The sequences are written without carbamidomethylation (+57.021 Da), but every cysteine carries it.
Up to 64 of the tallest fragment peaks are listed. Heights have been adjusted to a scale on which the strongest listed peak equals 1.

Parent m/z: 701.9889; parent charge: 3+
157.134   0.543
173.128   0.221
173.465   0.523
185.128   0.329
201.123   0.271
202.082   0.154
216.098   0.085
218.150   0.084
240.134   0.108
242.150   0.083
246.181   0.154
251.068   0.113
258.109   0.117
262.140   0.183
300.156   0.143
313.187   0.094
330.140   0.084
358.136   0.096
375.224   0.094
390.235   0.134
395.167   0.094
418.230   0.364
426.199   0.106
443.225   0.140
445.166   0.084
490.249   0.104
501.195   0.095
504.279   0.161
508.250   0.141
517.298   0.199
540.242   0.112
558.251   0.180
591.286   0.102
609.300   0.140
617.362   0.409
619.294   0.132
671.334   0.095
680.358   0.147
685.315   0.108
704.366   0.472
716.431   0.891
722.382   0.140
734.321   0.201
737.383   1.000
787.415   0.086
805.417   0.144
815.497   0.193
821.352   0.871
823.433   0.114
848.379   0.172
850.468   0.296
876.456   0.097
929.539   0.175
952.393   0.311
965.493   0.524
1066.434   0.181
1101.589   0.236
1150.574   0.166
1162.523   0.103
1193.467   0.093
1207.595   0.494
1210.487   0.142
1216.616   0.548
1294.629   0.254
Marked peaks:
m/z 262.140: y2 +DK
m/z 375.224: y3 +I
m/z 490.249: y4 +D
m/z 619.294: y5 +E
m/z 734.321: y6 +D
m/z 821.352: y7 +S
m/z 952.393: y8 +M
m/z 1066.434: y9 +N
m/z 1210.487: y11 +GS
m/z 258.109: b2 +EQ
m/z 395.167: b3 +H
m/z 508.250: b4 +I
m/z 609.300: b5 +T
m/z 722.382: b6 +I
m/z 823.433: b7 +T
m/z 1193.467: y11-NH3
m/z 591.286: b5-H2O
m/z 704.366: b6-H2O
m/z 805.417: b7-H2O
m/z 876.456: b8-H2O
m/z 216.098: int(AGS)
m/z 330.140: int(AGSN)
Best match: EQHITITAGSNMSDEDIDK
Certainty: almost certain
Modified residues: none
Elemental formula: C85H138N24O36S
Precursor mass error: +1.1 ppm
Intensity explained: 28%
Measured neutral mass: 2102.945 Da
Order not fixed by the main ion series: E1-Q2, G9-S10, D18-K19

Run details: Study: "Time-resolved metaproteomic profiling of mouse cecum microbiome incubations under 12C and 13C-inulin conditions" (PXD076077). Digest: trypsin. Data were collected with HCD fragmentation on Orbitrap Fusion.